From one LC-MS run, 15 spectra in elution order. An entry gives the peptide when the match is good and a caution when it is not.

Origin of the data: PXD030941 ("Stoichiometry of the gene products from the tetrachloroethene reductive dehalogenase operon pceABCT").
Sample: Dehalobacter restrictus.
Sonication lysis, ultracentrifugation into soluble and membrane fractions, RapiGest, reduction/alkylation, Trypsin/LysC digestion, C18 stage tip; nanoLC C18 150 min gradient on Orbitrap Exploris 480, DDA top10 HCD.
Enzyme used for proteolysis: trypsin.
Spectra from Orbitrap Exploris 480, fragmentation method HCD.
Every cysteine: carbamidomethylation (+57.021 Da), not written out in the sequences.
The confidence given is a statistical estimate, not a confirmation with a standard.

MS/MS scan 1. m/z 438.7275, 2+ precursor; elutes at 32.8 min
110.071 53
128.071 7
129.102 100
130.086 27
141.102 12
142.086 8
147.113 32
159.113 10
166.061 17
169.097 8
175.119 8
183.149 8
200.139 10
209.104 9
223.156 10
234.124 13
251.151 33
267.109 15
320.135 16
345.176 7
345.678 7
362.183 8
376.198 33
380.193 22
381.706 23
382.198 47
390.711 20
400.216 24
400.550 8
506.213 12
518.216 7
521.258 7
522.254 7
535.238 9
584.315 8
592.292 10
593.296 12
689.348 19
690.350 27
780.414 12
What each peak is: none
Sequence: no reliable match

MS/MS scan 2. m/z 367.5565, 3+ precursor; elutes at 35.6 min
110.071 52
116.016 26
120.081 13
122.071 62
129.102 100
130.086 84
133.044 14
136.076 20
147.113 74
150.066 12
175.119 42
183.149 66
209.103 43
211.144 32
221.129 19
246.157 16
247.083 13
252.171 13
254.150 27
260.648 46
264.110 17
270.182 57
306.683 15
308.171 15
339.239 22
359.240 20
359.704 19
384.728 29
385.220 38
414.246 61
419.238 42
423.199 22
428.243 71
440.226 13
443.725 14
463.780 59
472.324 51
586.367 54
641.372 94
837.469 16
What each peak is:
  147.113 y1+ +K
  306.683 b5++
  384.728 b7++ +VG
  428.243 b8++ +S
  129.102 y1-H2O+
  130.086 y1-NH3+
  463.780 y9-H2O++
  837.469 b8-H2O+
  419.238 b8-H2O++
Sequence: RRGLEVGSVK (85%); or anything else (15%)

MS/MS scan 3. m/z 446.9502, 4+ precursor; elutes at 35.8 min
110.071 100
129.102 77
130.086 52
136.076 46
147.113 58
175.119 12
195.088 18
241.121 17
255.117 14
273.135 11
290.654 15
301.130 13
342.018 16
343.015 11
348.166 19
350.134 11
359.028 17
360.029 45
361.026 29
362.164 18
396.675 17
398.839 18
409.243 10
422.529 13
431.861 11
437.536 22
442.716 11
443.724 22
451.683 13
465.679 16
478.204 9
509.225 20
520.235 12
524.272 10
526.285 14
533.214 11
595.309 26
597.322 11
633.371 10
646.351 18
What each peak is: none
Sequence: unknown

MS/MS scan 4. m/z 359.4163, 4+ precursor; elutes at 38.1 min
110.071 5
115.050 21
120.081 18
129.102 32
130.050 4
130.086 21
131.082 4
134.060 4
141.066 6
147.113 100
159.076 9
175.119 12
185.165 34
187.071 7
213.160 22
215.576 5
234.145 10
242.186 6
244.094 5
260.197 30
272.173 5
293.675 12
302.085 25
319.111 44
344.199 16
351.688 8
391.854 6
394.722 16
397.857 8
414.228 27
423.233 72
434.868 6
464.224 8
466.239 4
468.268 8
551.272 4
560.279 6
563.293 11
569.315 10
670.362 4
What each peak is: none
Sequence: no peptide assigned

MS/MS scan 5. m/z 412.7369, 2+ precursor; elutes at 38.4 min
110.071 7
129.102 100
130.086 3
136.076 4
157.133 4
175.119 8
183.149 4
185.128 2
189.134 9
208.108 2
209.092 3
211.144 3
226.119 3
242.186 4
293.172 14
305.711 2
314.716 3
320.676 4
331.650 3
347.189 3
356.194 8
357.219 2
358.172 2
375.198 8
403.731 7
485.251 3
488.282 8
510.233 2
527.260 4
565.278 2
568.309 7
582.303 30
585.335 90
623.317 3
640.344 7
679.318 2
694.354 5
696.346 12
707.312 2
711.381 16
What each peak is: none
Sequence: unidentified

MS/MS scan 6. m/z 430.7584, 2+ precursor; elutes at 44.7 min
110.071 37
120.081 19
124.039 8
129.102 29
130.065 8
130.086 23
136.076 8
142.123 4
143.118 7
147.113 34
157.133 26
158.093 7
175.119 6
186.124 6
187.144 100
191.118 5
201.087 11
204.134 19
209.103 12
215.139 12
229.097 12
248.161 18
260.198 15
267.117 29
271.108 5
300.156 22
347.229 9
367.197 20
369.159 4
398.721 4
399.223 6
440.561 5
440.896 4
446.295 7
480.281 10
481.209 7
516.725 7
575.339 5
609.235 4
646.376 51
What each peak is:
  147.113 y1+ +K
  248.161 y2+ +T
  347.229 y3+ +V
  446.295 y4+ +V
  575.339 y5+ +E
  646.376 y6+ +A
  215.139 b2+ +TI
  129.102 y1-H2O+
  130.086 y1-NH3+
  187.144 a2+
  201.087 AE internal
  300.156 AEV internal
  399.223 AEVV internal
Sequence: TIAEVVTK (98%)

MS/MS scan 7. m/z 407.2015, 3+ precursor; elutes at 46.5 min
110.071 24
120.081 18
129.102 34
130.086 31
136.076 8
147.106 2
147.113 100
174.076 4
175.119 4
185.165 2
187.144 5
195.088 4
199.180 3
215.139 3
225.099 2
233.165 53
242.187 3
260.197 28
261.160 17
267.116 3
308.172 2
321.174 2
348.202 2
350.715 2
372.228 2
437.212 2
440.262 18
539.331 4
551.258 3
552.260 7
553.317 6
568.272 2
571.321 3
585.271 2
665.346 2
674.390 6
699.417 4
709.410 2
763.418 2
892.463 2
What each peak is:
  175.119 y1+ +R
  553.317 y5+
  709.410 y7+ +GV
  267.116 a2+
  110.071 imm(H)
  136.076 imm(Y)
Sequence: MYDTGVAGLHR (45%); or anything else (55%)
Further peaks fit a co-eluting peptide: ITLESHVPPAR [z=3] - b2+ 215.139, y4+ 440.262, y5+ 539.331, y7+ 763.418, y8+ 892.463

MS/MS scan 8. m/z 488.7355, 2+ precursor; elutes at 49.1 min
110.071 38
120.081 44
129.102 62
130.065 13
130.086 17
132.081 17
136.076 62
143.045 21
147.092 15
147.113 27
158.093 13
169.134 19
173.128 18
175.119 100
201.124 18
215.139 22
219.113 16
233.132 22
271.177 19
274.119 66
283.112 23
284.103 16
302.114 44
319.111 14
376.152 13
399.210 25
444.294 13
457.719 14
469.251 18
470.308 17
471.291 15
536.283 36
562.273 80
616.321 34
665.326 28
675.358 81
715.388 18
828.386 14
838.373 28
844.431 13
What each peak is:
  175.119 y1+ +R
  399.210 y3+ +SH
  562.273 y4+ +Y
  675.358 y5+ +L
  302.114 b2+ +DW
  158.093 y1-NH3+
  284.103 b2-H2O+
  274.119 a2+
  110.071 imm(H)
  136.076 imm(Y)
Sequence: DWLYSHR (65%); or anything else (35%)

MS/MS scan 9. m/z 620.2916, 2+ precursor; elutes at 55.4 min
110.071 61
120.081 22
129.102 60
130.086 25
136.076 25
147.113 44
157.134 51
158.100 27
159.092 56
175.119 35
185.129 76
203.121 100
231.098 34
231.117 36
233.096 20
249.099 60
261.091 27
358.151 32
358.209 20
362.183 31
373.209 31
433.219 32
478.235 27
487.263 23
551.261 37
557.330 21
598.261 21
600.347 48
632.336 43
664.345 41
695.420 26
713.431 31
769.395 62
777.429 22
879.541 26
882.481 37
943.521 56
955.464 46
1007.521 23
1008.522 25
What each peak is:
  147.113 y1+ +K
  373.209 y3+ +PE
  261.091 b2+ +ME
  129.102 y1-H2O+
  130.086 y1-NH3+
  233.096 a2+
  136.076 imm(Y)
Sequence: MEIGAAYMPEK (45%); or anything else (55%)
Further peaks fit a co-eluting peptide: MVTEILTQM(+15.99)R [z=2] - y1+ 175.119, b2+ 231.117, y4+ 551.261, y5+ 664.345, y6+ 777.429, y8+ 1007.521

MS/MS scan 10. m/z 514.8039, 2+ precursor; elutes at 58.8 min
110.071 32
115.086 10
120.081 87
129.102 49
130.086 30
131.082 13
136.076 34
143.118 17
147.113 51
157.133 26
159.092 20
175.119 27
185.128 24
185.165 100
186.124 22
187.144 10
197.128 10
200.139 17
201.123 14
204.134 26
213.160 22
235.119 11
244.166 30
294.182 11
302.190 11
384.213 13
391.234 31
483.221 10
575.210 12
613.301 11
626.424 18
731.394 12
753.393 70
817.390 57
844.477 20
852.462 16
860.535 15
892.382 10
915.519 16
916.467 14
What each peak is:
  147.113 y1+ +K
  731.394 y6+
  844.477 y7+ +L
  915.519 y8+ +A
  185.128 b2+ +IA
  129.102 y1-H2O+
  130.086 y1-NH3+
  157.133 a2+
Sequence: IALQEVLDK (85%); or anything else (15%)

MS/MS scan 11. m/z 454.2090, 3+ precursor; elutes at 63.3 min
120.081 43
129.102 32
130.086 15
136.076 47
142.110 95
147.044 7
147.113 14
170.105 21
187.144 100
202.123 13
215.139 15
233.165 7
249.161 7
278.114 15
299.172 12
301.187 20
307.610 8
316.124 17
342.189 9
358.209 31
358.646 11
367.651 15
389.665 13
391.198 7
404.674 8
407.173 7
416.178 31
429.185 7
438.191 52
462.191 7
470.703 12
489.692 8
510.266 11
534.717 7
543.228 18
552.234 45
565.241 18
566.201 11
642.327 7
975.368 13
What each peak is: none
Sequence: no peptide assigned

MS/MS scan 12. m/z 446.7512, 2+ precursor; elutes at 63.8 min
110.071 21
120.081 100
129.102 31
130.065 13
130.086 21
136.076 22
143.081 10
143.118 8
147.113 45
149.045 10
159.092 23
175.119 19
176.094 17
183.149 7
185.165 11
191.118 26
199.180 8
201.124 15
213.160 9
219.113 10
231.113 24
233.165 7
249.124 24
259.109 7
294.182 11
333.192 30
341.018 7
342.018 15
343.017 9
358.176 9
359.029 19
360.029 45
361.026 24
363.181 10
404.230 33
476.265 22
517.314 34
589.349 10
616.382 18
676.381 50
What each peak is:
  147.113 y1+ +K
  333.192 y2+ +W
  404.230 y3+ +A
  517.314 y4+ +L
  616.382 y5+ +V
  129.102 y1-H2O+
  130.086 y1-NH3+
  259.109 b2-H2O+
  358.176 b3-H2O+
  249.124 a2+
  185.165 VL-CO internal
  213.160 VL internal
  120.081 imm(F)
  159.092 imm(W)
Sequence: EFVLAWK (95%)

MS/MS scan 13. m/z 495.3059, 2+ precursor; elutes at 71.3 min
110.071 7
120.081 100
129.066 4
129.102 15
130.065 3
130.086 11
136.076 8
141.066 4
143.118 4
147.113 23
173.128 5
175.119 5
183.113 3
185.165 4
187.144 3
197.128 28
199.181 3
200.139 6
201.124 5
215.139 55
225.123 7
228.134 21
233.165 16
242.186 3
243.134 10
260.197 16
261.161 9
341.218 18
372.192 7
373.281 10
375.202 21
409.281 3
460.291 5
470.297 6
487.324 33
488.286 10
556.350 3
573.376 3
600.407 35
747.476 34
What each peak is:
  147.113 y1+ +K
  260.197 y2+ +L
  373.281 y3+ +L
  487.324 y4+ +N
  600.407 y5+ +L
  747.476 y6+ +F
  243.134 b2+ +EL
  129.102 y1-H2O+
  130.086 y1-NH3+
  242.186 y2-H2O+
  470.297 y4-NH3+
  225.123 b2-H2O+
  372.192 b3-H2O+
  215.139 a2+
  200.139 LN-CO internal
  228.134 LN internal
  233.165 LF-CO internal
  261.161 LF internal
  341.218 LNL internal
  375.202 FLN internal
  488.286 LFLN internal
  120.081 imm(F)
Sequence: ELFLNLLK (99%)

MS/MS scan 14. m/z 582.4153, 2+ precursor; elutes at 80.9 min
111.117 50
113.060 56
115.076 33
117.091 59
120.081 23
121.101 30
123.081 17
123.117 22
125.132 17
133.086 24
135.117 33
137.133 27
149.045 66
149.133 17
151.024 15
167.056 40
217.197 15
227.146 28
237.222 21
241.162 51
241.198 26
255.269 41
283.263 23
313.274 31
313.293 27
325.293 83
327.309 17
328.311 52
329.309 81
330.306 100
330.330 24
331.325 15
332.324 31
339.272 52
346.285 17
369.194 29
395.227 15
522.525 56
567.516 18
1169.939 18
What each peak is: none
Sequence: none found

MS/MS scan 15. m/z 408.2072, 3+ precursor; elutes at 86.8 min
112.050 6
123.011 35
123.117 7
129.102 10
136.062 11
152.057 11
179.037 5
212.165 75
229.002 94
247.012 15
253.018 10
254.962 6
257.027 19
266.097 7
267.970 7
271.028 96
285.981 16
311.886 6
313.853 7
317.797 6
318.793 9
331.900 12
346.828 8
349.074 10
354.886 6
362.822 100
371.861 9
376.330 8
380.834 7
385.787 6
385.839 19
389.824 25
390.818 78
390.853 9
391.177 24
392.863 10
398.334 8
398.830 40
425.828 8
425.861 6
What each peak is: none
Sequence: none found